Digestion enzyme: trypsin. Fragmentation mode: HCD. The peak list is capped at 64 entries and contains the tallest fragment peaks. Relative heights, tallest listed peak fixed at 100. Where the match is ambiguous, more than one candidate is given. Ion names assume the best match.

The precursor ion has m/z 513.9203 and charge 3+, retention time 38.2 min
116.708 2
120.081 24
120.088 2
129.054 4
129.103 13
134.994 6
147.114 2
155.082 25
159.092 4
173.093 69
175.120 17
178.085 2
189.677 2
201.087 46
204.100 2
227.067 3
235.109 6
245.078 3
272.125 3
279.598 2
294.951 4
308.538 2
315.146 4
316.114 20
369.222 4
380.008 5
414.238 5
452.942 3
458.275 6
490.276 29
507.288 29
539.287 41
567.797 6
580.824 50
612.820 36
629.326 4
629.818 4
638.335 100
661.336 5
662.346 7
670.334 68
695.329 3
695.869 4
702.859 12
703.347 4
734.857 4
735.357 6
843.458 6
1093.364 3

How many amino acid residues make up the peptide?
13 residues in total.

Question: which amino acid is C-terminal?
R, that is, arginine.

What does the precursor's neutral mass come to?
A neutral mass of 1538.739 Da follows from (m/z − 1.00728) × 3.

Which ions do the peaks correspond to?
y11-64^2 at 638.34; a2 at 173.09; y11^2 at 670.33; y10-64^2 at 580.82; b2 at 201.09; y9^2 at 539.29; y10^2 at 612.82; y9-64^2 at 507.29; y4 at 490.28; imm F at 120.08; b3 at 316.11; y1 at 175.12; y12-64^2 at 702.86; y12^2 13C at 735.36; y11-18^2 at 661.34; y12^2 at 734.86; internal ED-18 at 227.07; internal ED at 245.08

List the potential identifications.
AEDFGNRLM[Oxidation]PAFR
Confidence: 0.99